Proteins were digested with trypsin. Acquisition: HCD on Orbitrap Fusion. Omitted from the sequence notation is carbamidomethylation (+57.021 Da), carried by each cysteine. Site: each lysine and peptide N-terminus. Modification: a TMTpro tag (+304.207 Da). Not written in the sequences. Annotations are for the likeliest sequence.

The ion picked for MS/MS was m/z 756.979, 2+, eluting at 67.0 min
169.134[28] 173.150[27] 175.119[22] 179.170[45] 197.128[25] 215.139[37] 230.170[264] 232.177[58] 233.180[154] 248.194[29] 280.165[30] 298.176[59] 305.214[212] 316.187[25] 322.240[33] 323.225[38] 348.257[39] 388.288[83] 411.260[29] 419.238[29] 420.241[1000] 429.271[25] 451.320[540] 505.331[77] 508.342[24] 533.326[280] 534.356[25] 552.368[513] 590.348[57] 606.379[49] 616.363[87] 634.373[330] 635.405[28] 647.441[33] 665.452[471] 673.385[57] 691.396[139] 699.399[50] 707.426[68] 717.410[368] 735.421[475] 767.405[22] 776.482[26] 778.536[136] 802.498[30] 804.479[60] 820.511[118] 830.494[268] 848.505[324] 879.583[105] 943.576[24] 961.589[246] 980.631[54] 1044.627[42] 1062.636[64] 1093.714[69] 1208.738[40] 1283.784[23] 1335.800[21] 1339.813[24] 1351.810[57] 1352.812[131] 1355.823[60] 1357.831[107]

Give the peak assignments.
197.128 is internal LT-H2O, 215.139 is internal LT, 298.176 is internal LTT-H2O, 305.214 is cleaved tag, 316.187 is internal LTT, 420.241 is b1+, 429.271 is internal LTTI, 451.320 is y1+, 505.331 is a2+, 533.326 is b2+, 534.356 is y2-H2O+, 552.368 is y2+, 606.379 is a3+, 616.363 is b3-H2O+, 634.373 is b3+, 647.441 is y3-H2O+, 665.452 is y3+, 707.426 is a4+, 717.410 is b4-H2O+, 735.421 is b4+, 778.536 is y4+, 820.511 is a5+, 830.494 is b5-H2O+, 848.505 is b5+, 879.583 is y5+, 943.576 is b6-H2O+, 961.589 is b6+, 980.631 is y6+, 1044.627 is b7-H2O+, 1062.636 is b7+, 1093.714 is y7+

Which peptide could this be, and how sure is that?
DLTTILTK
Reliability: 0.99

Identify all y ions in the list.
y1, y2, y3, y4, y5, y6 and y7.